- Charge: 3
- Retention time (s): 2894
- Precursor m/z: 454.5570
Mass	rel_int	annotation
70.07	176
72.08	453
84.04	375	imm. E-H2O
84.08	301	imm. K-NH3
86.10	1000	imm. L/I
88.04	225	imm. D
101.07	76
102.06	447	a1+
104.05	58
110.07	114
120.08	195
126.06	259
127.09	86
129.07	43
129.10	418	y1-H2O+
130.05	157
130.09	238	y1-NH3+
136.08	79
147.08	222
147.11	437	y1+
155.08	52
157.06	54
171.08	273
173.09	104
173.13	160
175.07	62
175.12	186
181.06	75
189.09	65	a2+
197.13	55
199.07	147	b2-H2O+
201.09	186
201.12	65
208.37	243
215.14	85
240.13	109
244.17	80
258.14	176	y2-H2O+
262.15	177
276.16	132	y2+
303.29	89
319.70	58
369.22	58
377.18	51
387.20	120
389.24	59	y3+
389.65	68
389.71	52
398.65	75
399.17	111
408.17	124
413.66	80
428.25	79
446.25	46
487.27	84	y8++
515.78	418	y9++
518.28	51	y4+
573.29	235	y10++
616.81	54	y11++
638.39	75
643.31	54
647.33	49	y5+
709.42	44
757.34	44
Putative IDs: {"ESDGGRIEEIEK": "very strong"}
Modified residues: none
Elemental formula: C55H92N16O24
Precursor mass error: +1.6 ppm
Share of listed intensity explained: 49%
Cleavages seen: 9 of 11
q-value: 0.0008
Taxon: Mus musculus

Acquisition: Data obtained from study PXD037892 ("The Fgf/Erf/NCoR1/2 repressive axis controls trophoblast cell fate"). Biological source: Mus musculus. Conditions of this sample: strain: TSGFP trophoblast stem cell line; material: trophoblast stem cells; genotype: Tbl1x-3xFlag overexpression; treatment: PD0325901; dose: 3 µM; extract: anti-FLAG co-immunoprecipitation of nuclear extract, on-bead digest; method: Q Exactive HF. Proteins were proteolysed with trypsin. Dissociation method: HCD.